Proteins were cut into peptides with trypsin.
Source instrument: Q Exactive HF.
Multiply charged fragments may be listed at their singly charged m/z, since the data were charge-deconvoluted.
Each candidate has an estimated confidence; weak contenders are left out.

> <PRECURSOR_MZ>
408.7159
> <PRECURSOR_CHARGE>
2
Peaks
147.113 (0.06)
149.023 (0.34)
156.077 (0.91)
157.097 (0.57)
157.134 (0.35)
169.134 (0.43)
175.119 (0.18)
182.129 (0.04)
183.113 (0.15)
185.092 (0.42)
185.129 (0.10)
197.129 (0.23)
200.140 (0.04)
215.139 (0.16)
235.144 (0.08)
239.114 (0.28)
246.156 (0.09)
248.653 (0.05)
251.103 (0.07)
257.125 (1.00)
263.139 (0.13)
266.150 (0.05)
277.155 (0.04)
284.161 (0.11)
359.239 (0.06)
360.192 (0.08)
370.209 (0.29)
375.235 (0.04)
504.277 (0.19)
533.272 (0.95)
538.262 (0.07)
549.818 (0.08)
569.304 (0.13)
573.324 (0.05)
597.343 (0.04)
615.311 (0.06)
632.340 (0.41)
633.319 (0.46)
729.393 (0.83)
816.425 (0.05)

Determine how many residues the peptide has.
7 residues long.

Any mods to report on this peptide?
Negative.

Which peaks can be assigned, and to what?
- y1, 156.077
- y2, 257.125
- y3, 370.209
- y4, 533.272
- y5, 632.340
- y6, 729.393
- b2, 185.092
- b3, 284.161
- y2-18, 239.114
- b3-18, 266.150
- a2, 157.097
- parent, 816.425
- internal PV-28, 169.134
- internal PV, 197.129
- internal IT, 215.139
- internal VY-28, 235.144
- internal VY, 263.139
- internal YI, 277.155
- internal PVY, 360.192

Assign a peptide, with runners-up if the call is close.
SPVYITH (near certain)

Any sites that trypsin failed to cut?
No.

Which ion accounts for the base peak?
m/z 257.125 is assigned as y2, that is, the last 2 residues (TH), charge 1+.

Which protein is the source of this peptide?
Putative gag-pol protein (gag-pol, A0A346I7J8), residues 723 to 729 (shared; other genes: 5).